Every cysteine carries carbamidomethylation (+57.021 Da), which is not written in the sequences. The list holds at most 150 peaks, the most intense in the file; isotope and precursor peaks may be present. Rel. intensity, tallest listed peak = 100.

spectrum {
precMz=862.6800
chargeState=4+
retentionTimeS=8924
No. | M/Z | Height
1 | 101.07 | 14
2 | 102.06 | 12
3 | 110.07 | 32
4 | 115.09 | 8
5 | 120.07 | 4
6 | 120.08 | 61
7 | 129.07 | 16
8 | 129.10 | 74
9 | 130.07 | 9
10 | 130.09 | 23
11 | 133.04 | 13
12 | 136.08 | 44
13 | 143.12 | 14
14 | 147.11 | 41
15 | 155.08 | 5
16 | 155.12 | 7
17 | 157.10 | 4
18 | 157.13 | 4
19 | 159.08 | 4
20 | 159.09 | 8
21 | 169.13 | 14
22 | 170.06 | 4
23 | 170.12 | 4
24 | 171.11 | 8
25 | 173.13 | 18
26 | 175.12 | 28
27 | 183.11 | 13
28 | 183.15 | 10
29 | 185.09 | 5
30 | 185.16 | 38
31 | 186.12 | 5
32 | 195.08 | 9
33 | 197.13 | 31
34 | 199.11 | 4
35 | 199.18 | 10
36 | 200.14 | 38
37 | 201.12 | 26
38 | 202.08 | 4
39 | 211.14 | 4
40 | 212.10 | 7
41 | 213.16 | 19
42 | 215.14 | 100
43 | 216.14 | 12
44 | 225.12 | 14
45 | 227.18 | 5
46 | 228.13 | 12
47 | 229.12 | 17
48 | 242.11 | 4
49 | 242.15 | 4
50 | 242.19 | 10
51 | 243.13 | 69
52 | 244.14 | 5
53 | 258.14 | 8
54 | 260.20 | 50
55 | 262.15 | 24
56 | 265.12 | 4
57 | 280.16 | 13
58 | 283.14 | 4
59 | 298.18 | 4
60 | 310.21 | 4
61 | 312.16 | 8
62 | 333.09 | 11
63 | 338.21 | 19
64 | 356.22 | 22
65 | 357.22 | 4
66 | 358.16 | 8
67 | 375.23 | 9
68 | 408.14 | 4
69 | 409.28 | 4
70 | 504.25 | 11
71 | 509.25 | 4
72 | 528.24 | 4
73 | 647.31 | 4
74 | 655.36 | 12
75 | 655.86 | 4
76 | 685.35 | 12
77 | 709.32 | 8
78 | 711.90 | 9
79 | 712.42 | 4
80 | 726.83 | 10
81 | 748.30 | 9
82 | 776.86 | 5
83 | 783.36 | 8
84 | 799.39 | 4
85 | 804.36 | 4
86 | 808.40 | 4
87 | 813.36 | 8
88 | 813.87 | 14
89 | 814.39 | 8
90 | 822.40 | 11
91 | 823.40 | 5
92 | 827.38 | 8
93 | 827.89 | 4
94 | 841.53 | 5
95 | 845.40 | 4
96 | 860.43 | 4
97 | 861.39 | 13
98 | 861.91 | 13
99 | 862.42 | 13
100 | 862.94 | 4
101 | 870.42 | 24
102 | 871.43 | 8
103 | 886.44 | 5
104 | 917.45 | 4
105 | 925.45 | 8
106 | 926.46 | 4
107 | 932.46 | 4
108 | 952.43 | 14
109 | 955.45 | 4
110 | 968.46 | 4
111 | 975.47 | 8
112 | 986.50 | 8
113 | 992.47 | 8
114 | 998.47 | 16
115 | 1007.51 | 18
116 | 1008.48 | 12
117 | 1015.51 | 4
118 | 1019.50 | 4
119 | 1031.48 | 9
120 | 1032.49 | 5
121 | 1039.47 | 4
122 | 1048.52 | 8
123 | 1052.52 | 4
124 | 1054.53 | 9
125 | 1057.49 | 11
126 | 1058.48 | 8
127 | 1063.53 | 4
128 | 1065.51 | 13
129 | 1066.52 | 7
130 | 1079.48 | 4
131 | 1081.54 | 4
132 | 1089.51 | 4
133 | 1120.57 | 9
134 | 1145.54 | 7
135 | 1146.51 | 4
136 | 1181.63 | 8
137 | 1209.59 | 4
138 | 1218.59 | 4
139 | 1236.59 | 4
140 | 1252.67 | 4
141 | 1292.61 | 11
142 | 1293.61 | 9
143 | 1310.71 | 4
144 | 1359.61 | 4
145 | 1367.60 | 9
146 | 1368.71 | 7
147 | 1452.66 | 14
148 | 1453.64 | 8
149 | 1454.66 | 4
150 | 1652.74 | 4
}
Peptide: EILVEESNVQRVDSPVTVCGDIHGQFYDLK picked at isotope +1
Match confidence: fairly confident, 90%
PTMs: only the fixed ones
Chemical formula: C150H236N40O51S
Theoretical neutral mass: 3445.6824 Da
Share of listed intensity explained: 60%
Bond coverage: 13 of 29
Source protein: Serine/threonine-protein phosphatase 4 catalytic subunit (PPP4C, P60510)
Taxon: Homo sapiens
Fragment matches:
147.11,y1
260.20,y2
375.23,y3
685.35,y5
870.42,y7
1007.51,y8
504.25,y8^2
1120.57,y9
1292.61,y11
1452.66,y12
726.83,y12^2
1652.74,y14
968.46,y17^2
243.13,b2
356.22,b3
129.10,y1-18
130.09,y1-17
242.19,y2-18
357.22,y3-18
1218.59,y10-17
225.12,b2-18
338.21,b3-18
102.06,a1
215.14,a2
157.10,internal-SP-28
169.13,internal-PV-28
173.13,internal-VT-28
183.11,internal-VT-18
185.09,internal-SP
185.16,internal-LV-28
197.13,internal-PV
199.18,internal-IL-28
200.14,internal-VQ-28
201.12,internal-VT
202.08,internal-SN
213.16,internal-LV
227.18,internal-IL
228.13,internal-VQ
229.12,internal-VE
280.16,internal-PVT-18
298.18,internal-PVT
333.09,internal-CGD
358.16,internal-VEE
101.07,Q immonium
110.07,H immonium
120.08,F immonium
133.04,C(cam) immonium
136.08,Y immonium
216.14,a2 M+1
244.14,b2 M+1
871.43,y7 M+1
1293.61,y11 M+1

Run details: Origin (species): Homo sapiens. Sample details: material: peripheral blood mononuclear cells; treatment: inflammatory stimulation plus dexamethasone; extract: cytoplasmic proteins. Cleaved with trypsin. Fragmentation: HCD.